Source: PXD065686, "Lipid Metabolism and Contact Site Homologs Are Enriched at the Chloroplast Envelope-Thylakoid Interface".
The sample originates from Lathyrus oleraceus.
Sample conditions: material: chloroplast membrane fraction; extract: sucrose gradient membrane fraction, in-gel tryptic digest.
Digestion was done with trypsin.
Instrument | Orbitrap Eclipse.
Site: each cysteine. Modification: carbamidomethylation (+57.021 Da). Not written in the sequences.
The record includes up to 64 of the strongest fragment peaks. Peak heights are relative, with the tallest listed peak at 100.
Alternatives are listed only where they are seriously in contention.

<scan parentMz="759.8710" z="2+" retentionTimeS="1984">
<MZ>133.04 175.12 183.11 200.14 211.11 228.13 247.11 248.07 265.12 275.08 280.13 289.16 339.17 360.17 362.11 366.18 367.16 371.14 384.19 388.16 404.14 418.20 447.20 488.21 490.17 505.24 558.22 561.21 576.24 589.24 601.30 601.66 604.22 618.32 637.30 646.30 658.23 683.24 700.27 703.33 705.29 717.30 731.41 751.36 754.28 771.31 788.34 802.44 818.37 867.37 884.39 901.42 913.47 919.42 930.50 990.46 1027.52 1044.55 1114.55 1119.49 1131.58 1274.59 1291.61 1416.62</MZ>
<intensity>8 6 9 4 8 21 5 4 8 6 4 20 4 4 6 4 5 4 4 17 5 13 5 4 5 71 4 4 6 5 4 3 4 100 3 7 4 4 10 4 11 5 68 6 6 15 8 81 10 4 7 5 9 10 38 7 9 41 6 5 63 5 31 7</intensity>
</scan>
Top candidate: LNCSNQAILSENR - 99%
Modifications: only the fixed ones | Molecular formula: C60H103N21O23S | Precursor mass error: +1.2 ppm | Share of listed intensity explained: 84% | Bonds covered: 12 of 12 | Protein match: Cytochrome P450 monooxygenase 37 (KIW84_044339, A0A9D5AVA3) | Location: 300-312 | Taxon: Pisum sativum | Precursor neutral mass: 1517.727 Da | Residues the ladder does not order: none
Matched peaks: 133.04 [Imm-C(cam)]; 175.12 [y1]; 200.14 [a2]; 211.11 [b2-NH3]; 228.13 [b2]; 248.07 [int. CS]; 275.08 [int. NC]; 289.16 [y2]; 360.17 [a3]; 362.11 [int. NCS]; 371.14 [b3-NH3]; 388.16 [b3]; 418.20 [y3]; 488.21 [y4-NH3]; 490.17 [int. CSNQ]; 505.24 [y4]; 589.24 [b5]; 601.30 [y5-NH3]; 618.32 [y5]; 637.30 [y11-H2O^2]; 646.30 [y11^2]; 700.27 [b6-NH3]; 703.33 [y12^2]; 717.30 [b6]; 731.41 [y6]; 751.36 [precursor-NH3^2]; 771.31 [b7-NH3]; 788.34 [b7]; 802.44 [y7]; 884.39 [b8-NH3]; 901.42 [b8]; 913.47 [y8-NH3]; 930.50 [y8]; 1027.52 [y9-NH3]; 1044.55 [y9]; 1114.55 [y10-NH3]; 1131.58 [y10]; 1274.59 [y11-NH3]; 1291.61 [y11]